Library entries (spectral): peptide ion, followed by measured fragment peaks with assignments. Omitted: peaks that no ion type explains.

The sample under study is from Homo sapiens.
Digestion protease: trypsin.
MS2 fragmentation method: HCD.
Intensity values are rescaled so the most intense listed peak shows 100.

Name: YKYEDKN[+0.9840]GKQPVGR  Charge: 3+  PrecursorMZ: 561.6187
136.076|40% [immonium Y]
214.634|5% [y4(2+)]
232.141|10% [y2]
275.139|10% [b2-NH3]
292.166|26% [b2]
371.223|8% [y7(2+)]
428.261|67% [y4]
455.233|6% [b3]
492.790|4% [y9(2+)]
541.286|4% [y10-H2O(2+)]
550.294|17% [y10(2+)]
555.947|3% [parent-NH3(3+)]
556.326|14% [y5]
605.823|7% [y11-H2O(2+)]
614.814|18% [y11(2+)]
615.319|20% [y11(2+) isotope]
619.305|5% [b10-H2O(2+)]
628.309|9% [b10(2+)]
687.356|10% [y12-H2O(2+)]
696.349|100% [y12(2+)]
760.398|15% [y13(2+)]
942.438|6% [b7]
Probability: 99%

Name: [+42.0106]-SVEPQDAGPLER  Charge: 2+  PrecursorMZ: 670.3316
175.120|7% [y1]
198.125|3% [internal PQ-CO]
201.124|3% [a2]
211.108|41% [b2-H2O]
216.098|1% [internal QD-CO]
226.119|17% [internal PQ]
229.119|23% [b2]
244.094|2% [internal QD]
304.163|4% [y2]
341.147|11% [internal PQD]
358.164|6% [b3]
412.183|4% [internal PQDA]
434.222|3% [y8-H2O(2+)]
443.229|1% [y8(2+)]
482.751|3% [y9-H2O(2+)]
483.240|10% [y9-NH3(2+)]
491.753|60% [y9(2+)]
514.299|9% [y4]
571.322|27% [y5]
642.358|32% [y6]
757.386|35% [y7]
868.422|5% [y8-NH3]
885.444|12% [y8]
982.498|100% [y9]
1093.531|5% [y10-H2O]
1094.517|1% [y10-NH3]
1111.540|4% [y10]
Probability: 99%

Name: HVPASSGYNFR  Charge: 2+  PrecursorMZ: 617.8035
110.072|36% [immonium H]
120.081|3% [immonium F]
136.077|7% [immonium Y]
141.103|4% [internal PA-CO]
158.093|1% [y1-NH3]
169.098|4% [internal PA]
175.120|11% [y1]
209.141|83% [a2]
237.136|43% [b2]
322.188|2% [y2]
563.250|1% [internal PASSGY]
656.319|2% [y5]
743.353|4% [y6]
830.382|9% [y7]
901.424|5% [y8]
980.461|4% [y9-H2O]
981.455|7% [y9-NH3]
998.474|100% [y9]
Probability: 99%

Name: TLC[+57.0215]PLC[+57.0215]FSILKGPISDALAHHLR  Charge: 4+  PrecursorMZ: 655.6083
110.072|14% [immonium H]
120.081|53% [immonium F]
133.044|66% [immonium C(cam)]
175.120|9% [y1]
183.150|23% [internal PL-CO]
187.145|100% [a2]
201.124|8% [internal SI]
211.145|9% [internal PL]
215.140|26% [b2]
371.176|24% [internal LC[+57.0215]P]
375.167|9% [b3]
409.244|6% [y7(2+)]
425.264|12% [y3]
562.322|22% [y4]
602.073|15% [y21(4+)]
602.322|17% [y21(4+) isotope]
615.344|9% [y11(2+)]
633.361|15% [y5]
643.854|25% [y12(2+)]
679.038|9% [y18(3+)]
707.901|14% [y13(2+)]
746.453|7% [y6]
749.082|34% [y20(3+)]
764.444|12% [y14(2+)]
802.432|22% [y21(3+)]
817.488|9% [y7]
864.513|8% [y16(2+)]
865.008|13% [y16(2+) isotope]
932.507|6% [y8]
938.036|13% [y17(2+)]
1018.056|16% [y18(2+)]
1018.554|28% [y18(2+) isotope]
1074.594|7% [y19(2+)]
1229.691|8% [y11]
1286.698|16% [y12]
Probability: 99%

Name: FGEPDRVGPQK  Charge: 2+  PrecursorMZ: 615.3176
101.071|5% [immonium Q]
102.056|26% [immonium E]
120.082|72% [immonium F]
129.103|56% [y1-H2O]
130.087|21% [y1-NH3]
147.113|34% [y1]
177.102|16% [a2]
187.070|12% [internal GE]
205.098|67% [b2]
226.118|6% [internal PQ]
306.144|9% [a3]
334.141|29% [b3]
372.224|6% [y3]
429.243|12% [y4]
440.236|13% [y8-NH3(2+)]
448.753|68% [y8(2+)]
504.263|16% [y9-H2O(2+)]
513.268|14% [y9(2+)]
541.779|15% [y10(2+)]
542.277|16% [y10(2+) isotope]
606.803|15% [parent-NH3(2+)]
684.404|11% [y6]
858.406|22% [b8]
879.455|12% [y8-NH3]
896.498|100% [y8]
1025.536|6% [y9]
1083.531|24% [b10]
Probability: 98%